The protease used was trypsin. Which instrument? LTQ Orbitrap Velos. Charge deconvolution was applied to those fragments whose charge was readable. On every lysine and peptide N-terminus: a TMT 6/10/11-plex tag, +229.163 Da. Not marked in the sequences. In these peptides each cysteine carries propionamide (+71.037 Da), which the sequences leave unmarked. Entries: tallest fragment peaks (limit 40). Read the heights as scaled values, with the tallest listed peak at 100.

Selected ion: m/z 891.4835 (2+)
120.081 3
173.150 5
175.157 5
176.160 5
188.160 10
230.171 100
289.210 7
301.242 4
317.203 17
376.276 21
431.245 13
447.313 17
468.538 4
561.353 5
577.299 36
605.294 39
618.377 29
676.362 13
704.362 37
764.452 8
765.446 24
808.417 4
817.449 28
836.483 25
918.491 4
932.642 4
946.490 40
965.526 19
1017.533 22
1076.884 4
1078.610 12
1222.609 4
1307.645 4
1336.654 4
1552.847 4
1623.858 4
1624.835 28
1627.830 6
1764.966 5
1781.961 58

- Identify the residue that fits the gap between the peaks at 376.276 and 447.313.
  The gap is 71.037, which matches alanine (A), residue mass 71.037.

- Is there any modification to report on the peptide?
  No, none to report.

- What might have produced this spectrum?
  SNCVLEAFGNAK
Confidence: secure, 99%

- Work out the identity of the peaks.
    120.08 imm F
  230.17 intact tag
  289.21 a1
  317.20 b1
  376.28 y1
  431.25 b2
  447.31 y2
  561.35 y3
  577.30 a3
  605.29 b3
  618.38 y4
  676.36 y10²⁺
  704.36 b4
  765.45 y5
  817.45 b5
  836.48 y6
  918.49 a6
  946.49 b6
  965.53 y7
  1017.53 b7
  1078.61 y8
  1781.96 parent

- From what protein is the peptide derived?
  Unconventional myosin-Id (Myo1d, Q5SYD0), residues 141 to 152.

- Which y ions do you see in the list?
  y1, y2, y3, y4, y5, y6, y7, y8 and y10.